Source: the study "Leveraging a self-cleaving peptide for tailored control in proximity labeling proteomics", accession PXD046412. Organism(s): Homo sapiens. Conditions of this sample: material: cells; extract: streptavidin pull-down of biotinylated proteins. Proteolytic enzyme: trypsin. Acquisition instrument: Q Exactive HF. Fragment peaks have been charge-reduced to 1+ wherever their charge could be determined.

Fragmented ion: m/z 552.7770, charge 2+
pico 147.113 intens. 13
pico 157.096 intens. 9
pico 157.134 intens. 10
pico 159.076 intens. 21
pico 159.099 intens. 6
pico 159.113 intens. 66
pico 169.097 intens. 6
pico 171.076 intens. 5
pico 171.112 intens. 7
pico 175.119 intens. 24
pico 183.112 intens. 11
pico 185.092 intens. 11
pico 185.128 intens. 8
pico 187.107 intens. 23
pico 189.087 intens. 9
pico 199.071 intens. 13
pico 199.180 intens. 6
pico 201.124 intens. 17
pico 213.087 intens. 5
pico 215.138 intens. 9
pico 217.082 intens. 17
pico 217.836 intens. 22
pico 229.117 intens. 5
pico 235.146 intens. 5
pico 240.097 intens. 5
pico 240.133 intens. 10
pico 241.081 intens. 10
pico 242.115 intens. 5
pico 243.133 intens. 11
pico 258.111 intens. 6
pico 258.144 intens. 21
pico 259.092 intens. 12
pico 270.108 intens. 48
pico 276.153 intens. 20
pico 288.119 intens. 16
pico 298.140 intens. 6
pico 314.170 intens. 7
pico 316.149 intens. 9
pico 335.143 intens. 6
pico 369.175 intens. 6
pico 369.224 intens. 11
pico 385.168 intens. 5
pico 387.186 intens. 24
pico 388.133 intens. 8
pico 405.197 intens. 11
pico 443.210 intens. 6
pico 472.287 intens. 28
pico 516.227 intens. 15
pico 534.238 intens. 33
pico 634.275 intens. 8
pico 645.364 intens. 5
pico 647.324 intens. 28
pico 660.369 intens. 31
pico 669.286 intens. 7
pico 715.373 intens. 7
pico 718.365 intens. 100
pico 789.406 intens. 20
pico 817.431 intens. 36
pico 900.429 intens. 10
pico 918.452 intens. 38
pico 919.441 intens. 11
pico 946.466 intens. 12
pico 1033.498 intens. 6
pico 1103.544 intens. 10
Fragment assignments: 147.11 -> y1, 276.15 -> y2, 405.20 -> y3, 534.24 -> y4, 647.32 -> y5, 718.37 -> y6, 817.43 -> y7, 946.47 -> y8, 1033.50 -> y9, 159.08 -> b2, 288.12 -> b3, 387.19 -> b4, 258.14 -> y2-18, 516.23 -> y4-18, 270.11 -> b3-18, 369.18 -> b4-18, 157.13 -> AI-28 internal, 171.11 -> VA internal, 185.13 -> AI internal, 189.09 -> SE-28 internal, 199.07 -> SE-18 internal, 201.12 -> EV-28 internal, 215.14 -> IE-28 internal, 217.08 -> SE internal, 229.12 -> EV internal, 241.08 -> EE-18 internal, 243.13 -> IE internal, 259.09 -> EE internal, 298.14 -> SEV-18 internal, 314.17 -> AIE internal, 316.15 -> SEV internal, 388.13 -> EEE internal, 443.21 -> AIEE internal
Potential peptides: {"ASEVAIEEEK": "99%"}
Modifications: none; Molecular formula: C46H77N11O20; Error: +4.4 ppm; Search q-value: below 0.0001; From protein: Deoxynucleotidyltransferase terminal-interacting protein 2 (DNTTIP2, Q5QJE6); Location: 511-520; Protein's organism: Homo sapiens; Observed mass: 1103.539 Da; Stretches of unproven order: none